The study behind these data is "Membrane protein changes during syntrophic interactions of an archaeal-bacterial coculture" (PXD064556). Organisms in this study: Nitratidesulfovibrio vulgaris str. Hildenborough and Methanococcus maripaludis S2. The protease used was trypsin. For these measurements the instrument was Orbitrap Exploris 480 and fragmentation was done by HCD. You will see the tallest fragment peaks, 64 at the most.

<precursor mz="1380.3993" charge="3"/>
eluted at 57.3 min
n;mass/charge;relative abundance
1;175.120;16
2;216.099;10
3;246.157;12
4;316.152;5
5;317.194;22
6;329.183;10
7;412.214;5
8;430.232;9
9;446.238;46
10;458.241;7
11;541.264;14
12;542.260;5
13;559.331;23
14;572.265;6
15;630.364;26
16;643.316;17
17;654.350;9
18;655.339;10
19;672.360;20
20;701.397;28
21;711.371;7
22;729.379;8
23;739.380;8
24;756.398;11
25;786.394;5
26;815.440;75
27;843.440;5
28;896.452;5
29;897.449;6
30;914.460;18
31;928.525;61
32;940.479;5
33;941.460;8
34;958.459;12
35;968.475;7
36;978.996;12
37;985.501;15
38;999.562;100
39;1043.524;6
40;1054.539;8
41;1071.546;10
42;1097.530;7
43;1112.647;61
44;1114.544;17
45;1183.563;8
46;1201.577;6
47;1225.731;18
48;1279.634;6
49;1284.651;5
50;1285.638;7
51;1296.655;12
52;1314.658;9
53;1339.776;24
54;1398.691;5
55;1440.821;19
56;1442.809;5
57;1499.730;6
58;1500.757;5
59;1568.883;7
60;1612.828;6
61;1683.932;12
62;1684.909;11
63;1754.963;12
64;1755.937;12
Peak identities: 175.120 (y(1)), 246.157 (y(2)), 317.194 (y(3)), 446.238 (y(4)), 630.364 (y(6)), 701.397 (y(7)), 815.440 (y(8)), 928.525 (y(9)), 999.562 (y(10)), 1112.647 (y(11)), 1225.731 (y(12)), 1339.776 (y(13)), 1440.821 (y(14)), 1568.883 (y(15)), 216.099 (b(2)), 329.183 (b(3)), 430.232 (b(4)), 672.360 (b(6)), 729.379 (b(7)), 914.460 (b(9)), 985.501 (b(10)), 1114.544 (b(11)), 1201.577 (b(12)), 1314.658 (b(13)), 1499.730 (b(15)), 1612.828 (b(16)), 541.264 (b(5)-H2O), 654.350 (b(6)-H2O), 655.339 (b(6)-NH3), 711.371 (b(7)-H2O), 896.452 (b(9)-H2O), 968.475 (b(10)-NH3), 1183.563 (b(12)-H2O), 1296.655 (b(13)-H2O), 316.152 (int(ISD)), 897.449 (b(9)-H2O isotope)
Best match: TNLTELGGQAESIGQIMNVISDIADQTNLLALNAAIEAAR
Match confidence: highly likely, 90%
Elemental formula: C175H296N50O63S | Explained intensity: 75% | Source protein: Methyl-accepting chemotaxis protein (DVU_0935, Q72DJ4) | Residues: 655-694 | Stretches of unproven order: T1-N2, E5-L6, G8-Q9, G14-Q15, M17-D25, A35-I36